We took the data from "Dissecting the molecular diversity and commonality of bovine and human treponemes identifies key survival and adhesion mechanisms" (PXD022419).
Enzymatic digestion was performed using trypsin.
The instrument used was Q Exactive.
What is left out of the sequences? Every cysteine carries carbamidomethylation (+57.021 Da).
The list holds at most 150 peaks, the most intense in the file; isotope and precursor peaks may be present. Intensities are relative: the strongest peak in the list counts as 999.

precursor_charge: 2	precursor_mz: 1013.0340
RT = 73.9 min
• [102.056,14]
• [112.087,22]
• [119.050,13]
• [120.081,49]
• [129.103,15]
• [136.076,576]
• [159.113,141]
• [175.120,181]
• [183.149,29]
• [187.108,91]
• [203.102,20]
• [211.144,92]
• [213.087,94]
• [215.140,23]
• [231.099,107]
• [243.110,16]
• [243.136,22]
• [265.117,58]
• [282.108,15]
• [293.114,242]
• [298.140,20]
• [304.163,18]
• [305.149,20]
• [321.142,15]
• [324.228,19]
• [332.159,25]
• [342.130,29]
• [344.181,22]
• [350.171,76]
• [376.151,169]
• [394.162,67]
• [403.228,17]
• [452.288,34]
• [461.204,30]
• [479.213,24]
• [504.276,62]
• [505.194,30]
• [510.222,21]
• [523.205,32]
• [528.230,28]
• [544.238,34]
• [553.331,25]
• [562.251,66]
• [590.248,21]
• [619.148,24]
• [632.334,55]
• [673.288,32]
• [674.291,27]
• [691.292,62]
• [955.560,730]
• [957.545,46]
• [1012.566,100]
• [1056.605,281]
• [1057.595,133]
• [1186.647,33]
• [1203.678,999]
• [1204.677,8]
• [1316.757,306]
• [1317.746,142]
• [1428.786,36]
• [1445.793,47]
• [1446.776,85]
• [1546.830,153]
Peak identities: 175.12 = y1, 304.16 = y2, 403.23 = y3, 504.28 = y4, 632.33 = y5, 955.56 = y8, 1056.61 = y9, 1203.68 = y10, 1316.76 = y11, 1445.79 = y12, 1546.83 = y13, 187.11 = b2, 350.17 = b3, 479.21 = b4, 1186.65 = y10-NH3, 1428.79 = y12-NH3, 332.16 = b3-H2O, 461.20 = b4-H2O, 562.25 = b5-H2O, 691.29 = b6-H2O, 159.11 = a2, 183.15 = int PL-CO, 203.10 = int ET-CO, 211.14 = int PL, 213.09 = int ET-H2O, 215.14 = int EI-CO, 231.10 = int ET, 243.14 = int EI, 265.12 = int YE-CO, 293.11 = int YE, 324.23 = int PLI, 344.18 = int TEI, 376.15 = int YET-H2O, 394.16 = int YET, 452.29 = int PLIQ, 523.21 = int YETE, 553.33 = int PLIQT, 102.06 = E immonium, 112.09 = R-NH3 immonium, 120.08 = F immonium, 136.08 = Y immonium, 1204.68 = y10 iso1
Proposed peptides:
1. SVYETEIFTPLIQTVER (confidence 0.99)
Cleavages seen: 13 of 16 | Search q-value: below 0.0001 | Source protein: Alanine--tRNA ligase (alaS, A0A0B7GYM9) | Residues: 248-264 | Measured neutral mass: 2024.053 Da